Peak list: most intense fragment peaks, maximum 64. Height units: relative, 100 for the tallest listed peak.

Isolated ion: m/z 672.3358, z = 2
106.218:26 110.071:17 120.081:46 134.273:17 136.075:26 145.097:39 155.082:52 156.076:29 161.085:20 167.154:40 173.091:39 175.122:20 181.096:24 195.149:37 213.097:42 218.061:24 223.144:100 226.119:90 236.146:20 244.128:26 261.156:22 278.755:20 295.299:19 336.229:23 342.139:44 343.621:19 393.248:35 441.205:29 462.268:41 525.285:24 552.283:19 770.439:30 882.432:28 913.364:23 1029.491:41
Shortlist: {"ATAAFNDIVVEGH": "99%"}
PTMs: none; Molecular formula: C59H90N16O20; Precursor error: +4.0 ppm; Share of listed intensity explained: 45%; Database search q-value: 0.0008; Protein match: Glutamate decarboxylase (LOC112291391, A0A2K1JIQ4); Location: 483-495; Organism: Physcomitrium patens; Measured neutral mass: 1342.657 Da; Peptide ends: one end was not made by the enzyme; Residues whose order the peaks leave open: A1-T2, N6-V9
Fragment ions: immonium H at 110.07, immonium F at 120.08, a2 at 145.10, b2-H2O at 155.08, y1 at 156.08, b2 at 173.09, y2 at 213.10, b3-H2O at 226.12, b3 at 244.13, y3 at 342.14, y4 at 441.21, y8 at 882.43, y9 at 1029.49

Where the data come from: Species of origin: Physcomitrium patens. Experimental condition: material: protonema; treatment: low light; mixed genotypes: wild type background (plastid roGFP2 sensor line) and gr1 knockout. Proteolysis: trypsin. Spectra from Q Exactive, fragmentation method HCD.